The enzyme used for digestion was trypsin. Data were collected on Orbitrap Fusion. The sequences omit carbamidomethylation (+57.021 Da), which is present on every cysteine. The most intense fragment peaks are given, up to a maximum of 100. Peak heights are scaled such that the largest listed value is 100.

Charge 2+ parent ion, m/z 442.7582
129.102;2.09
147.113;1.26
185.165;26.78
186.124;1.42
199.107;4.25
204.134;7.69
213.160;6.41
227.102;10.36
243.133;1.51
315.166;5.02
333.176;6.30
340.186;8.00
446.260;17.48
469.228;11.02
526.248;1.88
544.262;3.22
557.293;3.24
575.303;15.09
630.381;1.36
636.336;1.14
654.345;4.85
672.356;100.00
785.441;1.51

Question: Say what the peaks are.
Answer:
mz,ion
672.356,y6
185.165,a2
446.260,y4
575.303,y5
469.228,internal PELE
227.102,internal PE
340.186,internal LPE
204.134,y2
213.160,b2
333.176,y3
315.166,y3-H2O
654.345,y6-H2O
199.107,internal PE-CO
557.293,y5-H2O
129.102,y1-H2O
526.248,internal PELEG
243.133,internal EL
785.441,y7
186.124,y2-H2O
147.113,y1

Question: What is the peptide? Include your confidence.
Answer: VLPELEGK
Probability: 0.99

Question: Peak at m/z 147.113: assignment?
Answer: The peak at m/z 147.113 is the ion y1, which here means the last residue (K), charge 1+.

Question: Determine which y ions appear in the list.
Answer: y1, y2, y3, y4, y5, y6 and y7.

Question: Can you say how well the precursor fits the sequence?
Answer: theoretical_mz=442.7580; error=+0.4 ppm.